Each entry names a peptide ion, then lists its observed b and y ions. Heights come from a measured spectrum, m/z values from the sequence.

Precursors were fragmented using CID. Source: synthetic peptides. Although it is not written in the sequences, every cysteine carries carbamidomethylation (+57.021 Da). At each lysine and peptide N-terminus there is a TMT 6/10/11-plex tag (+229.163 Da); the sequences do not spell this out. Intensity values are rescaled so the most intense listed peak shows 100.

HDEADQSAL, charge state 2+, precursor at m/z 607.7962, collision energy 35
[290.1711,1][y3] [367.2291,1][b1] [399.1850,2][b5^2] [418.2296,3][y4] [463.2143,18][b6^2]
[482.2561,2][b2] [506.7303,33][b7^2] [533.2566,100][y5] [542.2488,29][b8^2] [682.3358,2][b4]
[797.3627,7][b5] [925.4213,6][b6] [1012.4533,1][b7]

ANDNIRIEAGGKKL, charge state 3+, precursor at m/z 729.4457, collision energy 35
[301.2073,3][b1] [415.2502,4][b2] [452.3232,1][y4^2] [457.2563,10][b6^2] [480.8340,3][y5^2]
[489.3598,2][y2] [513.7983,3][b7^2] [516.3525,12][y6^2] [530.2772,42][b3] [578.3196,19][b8^2]
[580.8738,3][y7^2] [613.8382,3][b9^2] [637.4158,5][y8^2] [642.3489,3][b10^2] [644.3201,9][b4]
[670.8596,5][b11^2] [715.4664,19][y9^2] [757.4042,4][b5] [772.0084,9][y10^2] [829.0299,100][y11^2]
[846.6177,1][y3] [849.4886,3][b12^2] [886.5433,7][y12^2] [903.6392,3][y4] [913.5053,3][b6]
[943.5648,16][y13^2] [960.6606,10][y5] [1031.6978,16][y6] [1155.6320,4][b8] [1160.7404,4][y7]
[1273.8243,5][y8] [1283.6906,1][b10]

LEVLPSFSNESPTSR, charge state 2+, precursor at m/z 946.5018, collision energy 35
[343.2543,8][b1] [460.2514,3][y4] [472.2969,44][b2] [547.2834,17][y5] [571.3653,47][b3]
[676.3260,1][y6] [684.4493,49][b4] [781.5021,2][b5] [790.3690,2][y7] [868.5341,3][b6]
[877.4010,6][y8] [1015.6025,3][b7] [1024.4694,3][y9] [1102.6345,2][b8] [1111.5015,5][y10]
[1208.5542,100][y11] [1216.6775,3][b9] [1321.6383,26][y12] [1345.7201,13][b10] [1420.7067,15][y13]
[1432.7521,6][b11] [1549.7493,12][y14] [1717.8846,2][b14]

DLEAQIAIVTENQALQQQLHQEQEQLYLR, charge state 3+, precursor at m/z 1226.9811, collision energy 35
[345.1971,1][b1] [451.2664,10][y3] [458.2812,9][b2] [564.3504,16][y4] [587.3238,28][b3]
[658.3609,19][b4] [672.3387,12][y10^2] [692.4090,25][y5] [728.8808,3][y11^2] [786.4195,71][b5]
[792.9101,3][y12^2] [821.4516,28][y6] [856.9394,4][y13^2] [899.5035,66][b6] [920.9686,6][y14^2]
[949.5101,32][y7] [970.5406,80][b7] [977.5107,15][y15^2] [1013.0292,25][y16^2] [1077.0586,4][y17^2]
[1078.5527,52][y8] [1083.6248,99][b8] [1134.0800,22][y18^2] [1182.6931,61][b9] [1198.6013,14][y19^2]
[1206.6113,70][y9] [1237.1660,8][b20^2] [1249.1251,17][y20^2] [1283.7408,14][b10] [1298.6593,27][y21^2]
[1301.1953,27][b21^2] [1343.6703,100][y10] [1355.2014,12][y22^2] [1365.7167,29][b22^2] [1390.7200,36][y23^2]
[1412.7834,13][b11] [1429.7460,17][b23^2] [1447.2620,15][y24^2] [1456.7543,37][y11] [1494.2672,37][b24^2]
[1511.2913,8][y25^2] [1526.8263,13][b12] [1546.8098,21][y26^2] [1558.2965,33][b25^2] [1584.8129,21][y12]
[1611.3311,10][y27^2] [1614.8385,27][b26^2] [1654.8849,11][b13] [1667.8732,18][y28^2] [1696.3702,23][b27^2]
[1712.8715,23][y13] [1725.9220,15][b14] [1752.9122,18][b28^2] [1839.0061,19][b15] [1840.9301,16][y14]
[1954.0142,14][y15] [1967.0647,10][b16]

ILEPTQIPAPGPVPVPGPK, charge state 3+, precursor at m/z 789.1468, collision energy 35
[314.2050,11][y4^2] [343.2543,2][b1] [376.2757,6][y1] [412.2656,16][y6^2] [456.3383,3][b2]
[473.3285,4][y2] [510.3262,4][y8^2] [530.3500,4][y3] [585.3809,6][b3] [587.3633,100][y10^2]
[622.8818,1][y11^2] [627.4027,42][y4] [671.4082,73][y12^2] [726.4711,2][y5] [727.9503,6][y13^2]
[823.5239,41][y6] [891.0298,2][y16^2] [911.5400,9][b6] [922.5923,1][y7] [955.5511,1][y17^2]
[1012.0931,2][y18^2] [1019.6451,9][y8] [1024.6240,65][b7] [1076.6665,2][y9] [1173.7194,9][y10]
[1192.7139,66][b9] [1289.7666,1][b10] [1341.8092,4][y12] [1346.7881,3][b11] [1542.9093,7][b13]
[1739.0305,2][b15]

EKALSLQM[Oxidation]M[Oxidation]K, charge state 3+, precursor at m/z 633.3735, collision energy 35
[262.1592,1][y2^2] [335.6769,5][y3^2] [358.7390,9][b2^2] [359.2128,12][b1] [376.2757,18][y1]
[394.2575,10][b3^2] [399.7062,4][y4^2] [450.7996,45][b4^2] [456.2482,4][y5^2] [494.3156,21][b5^2]
[499.7643,3][y6^2] [523.3112,18][y2] [550.8576,51][b6^2] [556.3063,4][y7^2] [591.8248,8][y8^2]
[614.8869,100][b7^2] [670.3466,23][y3] [688.4046,25][b8^2] [716.4707,3][b2] [761.9223,9][b9^2]
[770.4538,12][y9^2] [787.5078,1][b3] [798.4051,12][y4] [900.5919,8][b4] [911.4892,4][y5]
[987.6239,6][b5] [998.5212,12][y6] [1100.7080,8][b6] [1228.7666,5][b7]

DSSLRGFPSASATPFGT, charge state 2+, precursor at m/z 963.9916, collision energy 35
[324.1554,1][y3] [345.1971,16][b1] [421.2082,38][y4] [432.2292,3][b2] [519.2612,4][b3]
[522.2559,11][y5] [545.2982,2][b8^2] [588.8141,5][b9^2] [624.3327,8][b10^2] [632.3453,6][b4]
[648.3226,2][y13^2] [667.8488,22][b11^2] [680.3250,4][y7] [703.3673,32][b12^2] [751.3621,2][y8]
[753.8911,99][b13^2] [788.4464,20][b5] [802.4175,13][b14^2] [838.3941,1][y9] [845.4678,8][b6]
[875.9517,95][b15^2] [904.4625,96][b16^2] [935.4469,22][y10] [992.5363,56][b7] [1082.5153,2][y11]
[1089.5890,4][b8] [1139.5367,3][y12] [1176.6211,8][b9] [1247.6582,21][b10] [1295.6378,6][y13]
[1334.6902,11][b11] [1405.7273,27][b12] [1408.7219,4][y14] [1495.7540,4][y15] [1506.7750,100][b13]
[1582.7860,24][y16]

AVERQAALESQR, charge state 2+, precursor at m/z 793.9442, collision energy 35
[301.2073,18][b1] [303.1775,3][y2] [390.2096,74][y3] [400.2757,20][b2] [442.7612,5][b6^2]
[451.7382,1][y8^2] [478.2798,6][b7^2] [519.2521,9][y4] [529.3184,87][b3] [534.8218,11][b8^2]
[594.3100,7][y10^2] [599.3431,36][b9^2] [632.3362,11][y5] [642.8591,12][b10^2] [643.8442,32][y11^2]
[685.4194,23][b4] [703.3734,16][y6] [706.8884,60][b11^2] [774.4105,24][y7] [813.4780,9][b5]
[884.5151,21][b6] [902.4690,45][y8] [955.5522,11][b7] [1058.5702,28][y9] [1068.6364,19][b8]
[1187.6127,2][y10] [1197.6790,100][b9] [1284.7109,8][b10] [1286.6812,1][y11] [1412.7695,46][b11]